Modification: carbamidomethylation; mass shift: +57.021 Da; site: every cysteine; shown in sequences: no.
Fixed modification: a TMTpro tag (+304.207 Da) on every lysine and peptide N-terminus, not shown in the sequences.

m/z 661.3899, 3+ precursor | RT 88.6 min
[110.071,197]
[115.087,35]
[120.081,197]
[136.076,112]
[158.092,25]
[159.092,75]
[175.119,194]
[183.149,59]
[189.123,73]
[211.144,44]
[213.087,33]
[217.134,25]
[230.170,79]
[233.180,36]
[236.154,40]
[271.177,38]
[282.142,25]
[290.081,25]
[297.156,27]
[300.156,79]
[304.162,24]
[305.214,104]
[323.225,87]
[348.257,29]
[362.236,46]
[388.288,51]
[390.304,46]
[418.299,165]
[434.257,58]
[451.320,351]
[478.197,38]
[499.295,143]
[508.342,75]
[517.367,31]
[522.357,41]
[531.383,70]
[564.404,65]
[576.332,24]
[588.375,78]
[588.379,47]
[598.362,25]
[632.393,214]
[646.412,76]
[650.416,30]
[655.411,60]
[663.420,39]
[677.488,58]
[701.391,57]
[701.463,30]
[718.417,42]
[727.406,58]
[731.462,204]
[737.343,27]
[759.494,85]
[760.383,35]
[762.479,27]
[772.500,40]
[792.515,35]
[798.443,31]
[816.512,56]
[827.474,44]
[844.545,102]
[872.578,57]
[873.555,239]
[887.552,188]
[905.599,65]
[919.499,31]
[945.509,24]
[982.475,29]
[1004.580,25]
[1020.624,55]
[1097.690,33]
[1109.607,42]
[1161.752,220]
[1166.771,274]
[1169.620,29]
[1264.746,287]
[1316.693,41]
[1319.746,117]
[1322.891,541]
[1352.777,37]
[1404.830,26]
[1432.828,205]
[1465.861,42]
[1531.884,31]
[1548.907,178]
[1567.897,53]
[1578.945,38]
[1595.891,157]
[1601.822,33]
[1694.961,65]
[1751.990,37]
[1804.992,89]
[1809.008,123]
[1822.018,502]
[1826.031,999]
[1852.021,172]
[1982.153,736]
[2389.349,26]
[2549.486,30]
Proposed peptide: EQRPFFPILYVIR, probability 99%
Mods: only the fixed ones | Calculated monoisotopic mass: 1981.1474 Da | Precursor error: +0.2 ppm | Matched intensity: 30% | Species: Rattus norvegicus | Measured neutral mass: 1981.148 Da | Stretches of unproven order: Q2-R3, P4-F5, P7-I8
Labelled peaks: 120.081 imm F, 136.076 imm Y, 158.092 y1-NH3, 175.119 y1, 271.177 y2-NH3, 305.214 whole tag, 434.257 b1, 663.420 y5, 701.391 b3-NH3, 718.417 b3, 798.443 b10(2+), 873.555 y7, 945.509 b5-NH3, 1020.624 y8, 1109.607 b6, 1264.746 y10, 1319.746 b8, 1404.830 a9, 1432.828 b9, 1531.884 y12-NH3, 1548.907 y12, 1567.897 a10, 1595.891 b10, 1694.961 b11, 1982.153 prec

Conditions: Sampled organism(s): Rattus norvegicus. Experimental condition: material: hippocampus; time: young adult (8 weeks old at start); tmt mix: ethanol gavage and water gavage rats; fraction: 21. The protein sample was treated with trypsin for digestion. Spectra were acquired on Q Exactive HF.